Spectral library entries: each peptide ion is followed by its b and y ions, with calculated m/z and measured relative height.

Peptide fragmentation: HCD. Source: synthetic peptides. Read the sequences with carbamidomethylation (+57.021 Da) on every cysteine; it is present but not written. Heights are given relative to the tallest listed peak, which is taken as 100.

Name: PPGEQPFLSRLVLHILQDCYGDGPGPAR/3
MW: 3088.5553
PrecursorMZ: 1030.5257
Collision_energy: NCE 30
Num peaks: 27
175.119 15 y1
195.113 3 b2
381.177 11 b4
497.283 4 y5
509.235 12 b5
554.305 100 y6
661.367 4 b12++
717.909 8 b13++
726.353 6 y8
786.438 28 b14++
828.383 6 y15++
842.980 18 b15++
889.416 5 y9
899.522 10 b16++
963.552 9 b17++
1021.065 10 b18++
1049.447 17 y10
1164.474 11 y11
1169.110 5 y21++
1242.644 4 y22++
1268.636 24 b22++
1291.171 22 y23++
1405.616 17 y13
1434.810 6 b13
1448.232 6 y26++
1496.759 7 y27++
1518.701 7 y14

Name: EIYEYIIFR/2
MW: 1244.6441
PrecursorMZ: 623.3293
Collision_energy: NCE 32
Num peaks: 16
175.119 14 y1
243.134 24 b2
274.681 1 y4++
322.187 21 y2
356.213 1 y5++
406.197 7 b3
435.271 43 y3
502.266 1 y7++
535.240 3 b4
548.355 48 y4
698.303 1 b5
711.419 100 y5
811.387 1 b6
840.461 59 y6
1003.525 99 y7
1116.609 1 y8

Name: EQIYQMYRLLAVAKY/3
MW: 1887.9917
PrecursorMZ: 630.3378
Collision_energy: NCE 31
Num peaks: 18
182.081 100 y1
258.108 68 b2
310.176 56 y2
371.193 10 b3
381.213 37 y3
467.298 11 y8++
480.282 11 y4
548.829 14 y9++
551.319 24 y5
613.305 4 b9++
614.350 41 y10++
664.403 5 y6
678.379 56 y11++
705.366 3 b11++
759.911 89 y12++
816.453 42 y13++
1227.692 4 y10
1355.750 2 y11

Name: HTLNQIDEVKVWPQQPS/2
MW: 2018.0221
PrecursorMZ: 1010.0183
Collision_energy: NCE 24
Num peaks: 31
106.050 2 y1
203.103 10 y2
239.114 24 b2
331.161 8 y3
352.198 5 b3
466.241 6 b4
556.273 80 y5
594.299 10 b5
639.346 2 b11++
707.383 15 b6
742.352 30 y6
780.912 2 b13++
822.410 12 b7
841.420 3 y7
844.941 5 b14++
908.971 100 b15++
951.453 9 b8
957.497 8 b16++
969.515 17 y8
1050.521 24 b9
1068.584 6 y9
1178.616 8 b10
1197.626 8 y10
1277.685 18 b11
1312.653 8 y11
1425.737 3 y12
1463.764 41 b12
1667.839 3 y14
1688.875 2 b14
1780.923 4 y15
1816.934 2 b15

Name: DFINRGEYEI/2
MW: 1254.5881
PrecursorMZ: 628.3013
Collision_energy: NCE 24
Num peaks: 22
132.102 73 y1
261.145 25 y2
263.103 73 b2
376.187 16 b3
416.701 9 b7++
424.208 23 y3
440.712 1 y7++
490.230 2 b4
497.254 15 y8++
498.233 27 b8++
553.250 1 y4
562.754 53 b9++
570.788 1 y9++
610.272 3 y5
646.331 18 b5
703.352 6 b6
766.373 6 y6
832.395 93 b7
880.416 51 y7
993.500 42 y8
995.458 100 b8
1124.501 93 b9

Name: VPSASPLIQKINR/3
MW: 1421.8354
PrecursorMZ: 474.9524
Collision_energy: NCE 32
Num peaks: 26
175.119 9 y1
197.128 11 b2
201.627 1 y3++
265.674 3 y4++
284.160 1 b3
289.162 10 y2
329.703 4 y5++
355.198 1 b4
386.245 9 y6++
402.246 29 y3
442.787 5 y7++
491.314 100 y8++
530.341 39 y4
534.830 48 y9++
570.348 30 y10++
613.864 86 y11++
652.366 5 b7
658.399 53 y5
662.391 19 y12++
765.451 1 b8
771.484 24 y6
884.568 8 y7
981.620 29 y8
1068.652 7 y9
1139.690 3 y10
1226.722 3 y11

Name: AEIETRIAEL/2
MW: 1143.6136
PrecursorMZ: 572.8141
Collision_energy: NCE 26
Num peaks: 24
132.102 20 y1
201.087 100 b2
261.145 10 y2
314.171 18 b3
332.182 5 y3
350.685 4 b6++
407.227 11 b7++
416.232 1 y7++
442.745 6 b8++
443.214 6 b4
445.266 3 y4
472.774 24 y8++
507.267 10 b9++
537.295 1 y9++
544.261 1 b5
601.367 10 y5
700.362 21 b6
702.414 50 y6
813.446 40 b7
831.457 82 y7
884.484 40 b8
944.541 83 y8
1013.526 28 b9
1073.584 2 y9

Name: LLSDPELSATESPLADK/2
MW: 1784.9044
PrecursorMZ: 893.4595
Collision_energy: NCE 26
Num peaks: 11
227.175 35 b2
429.234 34 b4
679.346 100 y13++
768.414 23 b7
860.436 26 y8
931.473 26 y9
1018.505 61 y10
1131.589 21 y11
1260.632 20 y12
1357.685 76 y13
1559.744 33 y15

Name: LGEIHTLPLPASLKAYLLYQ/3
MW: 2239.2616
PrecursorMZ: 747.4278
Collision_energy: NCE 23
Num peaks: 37
147.076 100 y1
171.113 1 b2
300.155 2 b3
310.140 91 y2
382.719 1 b7++
413.239 1 b4
423.224 6 y3
431.245 6 b8++
487.787 3 b9++
506.297 1 y8++
536.308 7 y4
536.313 7 b10++
550.298 5 b5
571.832 2 b11++
615.348 2 b12++
633.858 10 y11++
651.346 8 b6
699.371 1 y5
735.938 1 b14++
764.430 30 b7
770.408 1 y6
771.456 6 b15++
852.988 14 b16++
861.483 3 b8
898.503 4 y7
909.530 36 b17++
914.522 1 y16++
966.072 82 b18++
974.567 44 b9
1011.587 2 y8
1047.604 45 b19++
1098.619 3 y9
1142.657 7 b11
1229.689 2 b12
1266.709 4 y11
1342.773 10 b13
1470.868 1 b14

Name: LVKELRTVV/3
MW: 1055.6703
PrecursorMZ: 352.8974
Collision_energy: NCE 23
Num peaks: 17
118.086 77 y1
213.160 35 b2
217.155 2 y2
235.652 1 b4++
370.245 16 b6++
420.769 51 b7++
422.766 53 y7++
470.297 100 b4
470.303 100 b8++
472.300 73 y8++
474.303 7 y4
583.381 1 b5
587.388 9 y5
716.430 33 y6
739.482 4 b6
840.530 8 b7
844.525 2 y7

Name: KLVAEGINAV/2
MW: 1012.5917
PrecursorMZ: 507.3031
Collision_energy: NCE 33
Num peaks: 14
118.086 60 y1
189.123 48 y2
242.186 9 b2
299.682 2 b6++
303.166 8 y3
341.255 34 b3
412.292 19 b4
413.245 4 b8++
448.764 13 b9++
541.334 29 b5
598.356 90 b6
711.440 91 b7
825.483 100 b8
896.520 39 b9

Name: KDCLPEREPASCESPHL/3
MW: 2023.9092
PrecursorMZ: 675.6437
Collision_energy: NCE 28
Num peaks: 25
244.129 16 b2
269.161 24 y2
366.214 32 y3
404.160 8 b3
450.224 6 b7++
453.246 9 y4
499.224 7 y9++
514.745 12 b8++
517.244 18 b4
598.790 9 b10++
641.796 8 y11++
642.306 12 b11++
722.321 7 b12++
742.319 6 y6
743.339 3 b6
754.844 100 y13++
786.843 15 b13++
811.386 20 y14++
829.351 8 y7
830.359 56 b14++
878.885 10 b15++
891.401 56 y15++
900.388 4 y8
948.914 75 y16++
997.441 11 y9

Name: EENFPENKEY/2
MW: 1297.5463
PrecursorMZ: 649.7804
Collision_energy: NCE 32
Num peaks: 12
182.081 27 y1
259.092 33 b2
373.135 33 b3
390.182 17 y6++
439.219 18 y3
520.204 8 b4
553.262 23 y4
682.304 7 y5
779.357 100 y6
926.425 11 y7
1040.468 5 y8
1117.480 4 b9